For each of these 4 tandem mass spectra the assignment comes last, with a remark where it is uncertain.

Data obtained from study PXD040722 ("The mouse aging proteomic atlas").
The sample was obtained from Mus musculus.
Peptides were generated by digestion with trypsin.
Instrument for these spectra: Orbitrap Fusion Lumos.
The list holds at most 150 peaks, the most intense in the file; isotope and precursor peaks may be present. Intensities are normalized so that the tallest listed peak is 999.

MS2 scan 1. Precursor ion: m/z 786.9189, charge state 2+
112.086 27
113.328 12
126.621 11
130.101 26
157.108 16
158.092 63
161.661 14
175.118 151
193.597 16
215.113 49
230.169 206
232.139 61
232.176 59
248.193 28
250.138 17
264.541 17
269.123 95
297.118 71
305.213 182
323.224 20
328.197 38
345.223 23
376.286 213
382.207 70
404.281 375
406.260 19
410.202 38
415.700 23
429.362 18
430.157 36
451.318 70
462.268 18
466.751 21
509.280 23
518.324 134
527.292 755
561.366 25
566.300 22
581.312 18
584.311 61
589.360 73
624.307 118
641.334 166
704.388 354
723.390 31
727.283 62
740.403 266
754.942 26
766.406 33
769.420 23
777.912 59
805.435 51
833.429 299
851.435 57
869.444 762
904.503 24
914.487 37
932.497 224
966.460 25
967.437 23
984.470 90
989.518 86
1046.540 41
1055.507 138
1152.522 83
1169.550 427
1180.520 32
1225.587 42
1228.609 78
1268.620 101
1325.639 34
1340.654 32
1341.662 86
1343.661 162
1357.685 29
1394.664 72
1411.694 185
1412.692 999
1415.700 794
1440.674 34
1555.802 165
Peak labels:
  112.086 imm. R-NH3
  157.108 y1-H2O
  158.092 y1-NH3
  175.118 y1
  215.113 y2-NH3
  232.139 y2
  297.118 internal GGE[-18.0106]A
  305.213 whole tag
  328.197 y3-NH3
  345.223 y3
  376.286 a1
  404.281 b1
  430.157 internal NADE
  509.280 y5-H2O
  518.324 b2
  527.292 y5
  561.366 a3
  566.300 y6-H2O
  584.311 y6
  589.360 b3
  624.307 y7-NH3
  641.334 y7
  704.388 b4
  740.403 y8
  777.912 prec-H2O²⁺
  805.435 a5
  833.429 b5
  851.435 y9-H2O
  869.444 y9
  904.503 a6
  914.487 b6-H2O
  932.497 b6
  966.460 y10-H2O
  967.437 y10-NH3
  984.470 y10
  989.518 b7
  1046.540 b8
  1055.507 y11
  1152.522 y12-NH3
  1169.550 y12
  1228.609 b10
Ranking: {"[+304.2071]-VNADEVGGE[-18.0106]ALGR": "good, 90%"}
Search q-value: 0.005

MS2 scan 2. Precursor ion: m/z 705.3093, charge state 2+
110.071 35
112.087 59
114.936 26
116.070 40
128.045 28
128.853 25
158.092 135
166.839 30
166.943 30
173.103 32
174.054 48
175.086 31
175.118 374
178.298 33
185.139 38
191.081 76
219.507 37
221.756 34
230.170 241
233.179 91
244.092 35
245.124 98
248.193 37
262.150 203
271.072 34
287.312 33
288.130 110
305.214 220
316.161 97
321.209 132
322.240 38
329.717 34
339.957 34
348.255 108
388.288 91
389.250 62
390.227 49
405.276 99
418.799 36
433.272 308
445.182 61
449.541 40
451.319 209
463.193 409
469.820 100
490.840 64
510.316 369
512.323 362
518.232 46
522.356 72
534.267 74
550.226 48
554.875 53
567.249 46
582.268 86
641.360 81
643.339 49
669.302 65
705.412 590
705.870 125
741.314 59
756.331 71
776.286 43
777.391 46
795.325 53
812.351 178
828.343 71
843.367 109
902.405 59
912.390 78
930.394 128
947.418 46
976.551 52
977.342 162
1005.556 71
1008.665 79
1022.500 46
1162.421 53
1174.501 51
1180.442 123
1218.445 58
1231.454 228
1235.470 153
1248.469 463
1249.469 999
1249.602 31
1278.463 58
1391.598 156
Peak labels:
  112.087 imm. R-NH3
  158.092 y1-NH3
  175.118 y1
  245.124 y2-NH3
  262.150 y2
  305.214 whole tag
  405.276 a1
  433.272 b1
  463.193 y3-NH3
  550.226 y4-NH3
  567.249 y4
  582.268 b2
  669.302 b3
  741.314 y6
  756.331 b4
  828.343 y7
  843.367 b5
  902.405 a6
  912.390 b6-H2O
  930.394 b6
  977.342 y8
Ranking: {"[+304.2071]-QC[+45.9877]SSSSW[+31.9898]SR": "tentative, 40%"}

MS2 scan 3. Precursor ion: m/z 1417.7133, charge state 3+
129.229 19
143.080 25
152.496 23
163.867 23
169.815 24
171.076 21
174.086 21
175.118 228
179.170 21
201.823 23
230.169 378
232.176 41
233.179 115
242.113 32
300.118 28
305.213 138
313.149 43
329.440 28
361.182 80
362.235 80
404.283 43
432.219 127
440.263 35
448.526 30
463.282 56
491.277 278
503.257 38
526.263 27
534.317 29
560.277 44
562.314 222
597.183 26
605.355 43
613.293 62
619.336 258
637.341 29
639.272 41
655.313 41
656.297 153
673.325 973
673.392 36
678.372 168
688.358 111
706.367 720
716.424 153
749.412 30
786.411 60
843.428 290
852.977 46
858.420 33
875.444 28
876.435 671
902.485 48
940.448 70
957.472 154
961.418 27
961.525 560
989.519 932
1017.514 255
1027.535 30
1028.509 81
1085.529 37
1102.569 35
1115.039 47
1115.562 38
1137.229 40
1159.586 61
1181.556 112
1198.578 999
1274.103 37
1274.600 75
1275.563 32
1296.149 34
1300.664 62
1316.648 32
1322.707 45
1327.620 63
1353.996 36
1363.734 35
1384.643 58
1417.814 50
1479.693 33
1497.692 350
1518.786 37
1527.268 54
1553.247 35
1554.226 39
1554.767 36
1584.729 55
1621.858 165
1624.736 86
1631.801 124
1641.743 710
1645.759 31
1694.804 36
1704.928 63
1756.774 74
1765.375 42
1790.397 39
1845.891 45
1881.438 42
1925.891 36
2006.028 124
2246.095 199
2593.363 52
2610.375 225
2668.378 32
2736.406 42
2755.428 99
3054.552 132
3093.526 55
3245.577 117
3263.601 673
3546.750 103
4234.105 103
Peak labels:
  143.080 internal AA
  171.076 internal P[+15.9949]G
  175.118 y1
  242.113 internal P[+15.9949]GA
  300.118 internal P[+15.9949]GE
  305.213 whole tag
  313.149 internal P[+15.9949]GAA
  361.182 y3
  362.235 b1
  432.219 y4
  463.282 a2
  491.277 b2
  503.257 y5
  526.263 internal P[+15.9949]GANGL
  534.317 a3
  560.277 y6
  562.314 b3
  605.355 internal DGK[+304.2071]
  619.336 b4
  655.313 y7-H2O
  656.297 y7-NH3
  673.325 y7
  678.372 a5
  688.358 b5-H2O
  706.367 b5
  716.424 internal P[+15.9949]GP[+15.9949]K[+304.2071]
  786.411 y8
  843.428 y9
  852.977 b12²⁺
  858.420 b7-H2O
  876.435 b7
  902.485 internal P[+15.9949]GP[+15.9949]K[+304.2071]GE
  940.448 y10-NH3
  957.472 y10
  961.525 a8
  989.519 b8
  1028.509 y11
  1085.529 y12
  1102.569 b9
  1115.039 y21-NH3²⁺
  1159.586 b10
  1181.556 y13-NH3
  1198.578 y13
  1274.103 y24²⁺
  1274.600 y24²⁺ isotope
  1327.620 y14
  1384.643 y15
  1497.692 y16
  1527.268 b23²⁺
  1584.729 y17
  1631.801 y28²⁺
  1641.743 y18
  1704.928 b12
  1756.774 y19
  2006.028 b15
  2246.095 y21
  2593.363 b18-NH3
  2610.375 b18
  2736.406 b20-H2O
  3245.577 y28-NH3
Ranking: {"[+304.2071]-GEAGSP[+15.9949]GIP[+15.9949]GP[+15.9949]K[+304.2071]GEDGK[+304.2071]DGSP[+15.9949]GEP[+15.9949]GANGLP[+15.9949]GAAGER": "fair, 75%"}

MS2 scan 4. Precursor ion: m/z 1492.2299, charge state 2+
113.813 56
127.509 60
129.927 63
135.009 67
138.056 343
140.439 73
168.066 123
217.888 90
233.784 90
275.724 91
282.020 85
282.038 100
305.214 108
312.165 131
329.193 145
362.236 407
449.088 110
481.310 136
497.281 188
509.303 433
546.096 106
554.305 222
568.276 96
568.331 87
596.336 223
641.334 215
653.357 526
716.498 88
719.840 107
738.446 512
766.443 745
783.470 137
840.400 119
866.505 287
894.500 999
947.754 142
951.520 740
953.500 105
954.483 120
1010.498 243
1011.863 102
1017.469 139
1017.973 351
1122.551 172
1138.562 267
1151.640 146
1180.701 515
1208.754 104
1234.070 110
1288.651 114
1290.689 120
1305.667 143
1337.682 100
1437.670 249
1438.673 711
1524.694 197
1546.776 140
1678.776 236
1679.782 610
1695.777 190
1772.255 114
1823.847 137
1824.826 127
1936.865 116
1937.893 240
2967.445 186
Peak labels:
  305.214 whole tag
  312.165 y3-NH3
  329.193 y3
  362.236 b1
  481.310 a2
  497.281 y5
  509.303 b2
  554.305 y6
  596.336 b3
  641.334 y7
  653.357 b4
  738.446 a5
  766.443 b5
  866.505 a6
  894.500 b6
  951.520 b7
  1010.498 y12
  1138.562 y13
  1288.651 b11-NH3
  1305.667 b11
  1437.670 y16
  1524.694 y17
  1546.776 b14
  1678.776 y19
Ranking: {"[+304.2071]-GFSGLQGPP[+15.9949]GSPGSP[+15.9949]GEQGPSGASGPAGPR": "fair, 70%"}